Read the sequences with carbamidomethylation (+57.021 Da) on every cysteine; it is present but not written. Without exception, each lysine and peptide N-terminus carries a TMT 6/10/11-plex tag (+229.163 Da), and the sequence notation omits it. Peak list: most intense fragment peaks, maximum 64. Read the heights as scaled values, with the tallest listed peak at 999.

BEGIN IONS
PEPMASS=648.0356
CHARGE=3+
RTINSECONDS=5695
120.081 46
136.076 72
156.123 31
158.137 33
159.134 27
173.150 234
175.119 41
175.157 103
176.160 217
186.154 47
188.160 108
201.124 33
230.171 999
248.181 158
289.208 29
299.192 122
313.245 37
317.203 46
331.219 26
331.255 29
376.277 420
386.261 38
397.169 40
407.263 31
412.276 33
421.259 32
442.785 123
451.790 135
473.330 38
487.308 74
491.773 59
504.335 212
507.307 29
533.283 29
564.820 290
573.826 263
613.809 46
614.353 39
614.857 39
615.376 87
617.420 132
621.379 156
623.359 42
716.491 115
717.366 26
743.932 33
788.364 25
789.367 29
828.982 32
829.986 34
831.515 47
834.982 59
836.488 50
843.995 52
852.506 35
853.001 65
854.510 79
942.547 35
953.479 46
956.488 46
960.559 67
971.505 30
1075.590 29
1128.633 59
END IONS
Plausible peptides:
  S(+79.97)LKDEDVLQK [99%]
Modifications: phosphorylation on S1
Monoisotopic mass: 1941.0792 Da
Mass error: +2.9 ppm
Backbone bonds with an ion: 8 of 9
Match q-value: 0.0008
Protein: Very-long-chain enoyl-CoA reductase (Tecr, Q9CY27)
Taxon: Mus musculus
Neutral mass: 1941.085 Da
Assigned peaks: 230.171 [intact tag], 376.277 [y1], 397.169 [b1], 412.276 [b2-98], 442.785 [b4-98(2+)], 487.308 [y2-17], 491.773 [b4(2+)], 504.335 [y2], 507.307 [b5-98(2+)], 564.820 [b6-98(2+)], 613.809 [b6(2+)], 614.353 [b7-98(2+)], 614.857 [b7-98(2+)+i], 615.376 [precursor-98(3+)], 617.420 [y3], 716.491 [y4], 717.366 [internal KDED], 831.515 [y5], 942.547 [y6-18], 960.559 [y6], 1075.590 [y7], 1128.633 [b6-98]

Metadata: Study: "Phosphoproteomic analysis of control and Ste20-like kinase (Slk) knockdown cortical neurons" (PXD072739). In terms of species, the sample is from Mus musculus. The sample: material: cultured cortical neurons; time: 14-15 days in vitro; medium: Basal Medium Eagle with B-27, FBS, glucose, L-glutamine; extract: phosphopeptide enrichment; mixed conditions: control vector (channels 126-128C) and Slk knockdown shRNA (channels 129N-131). Peptides were produced with trypsin as the protease. The instrument in this experiment was Q Exactive; ions were fragmented by HCD.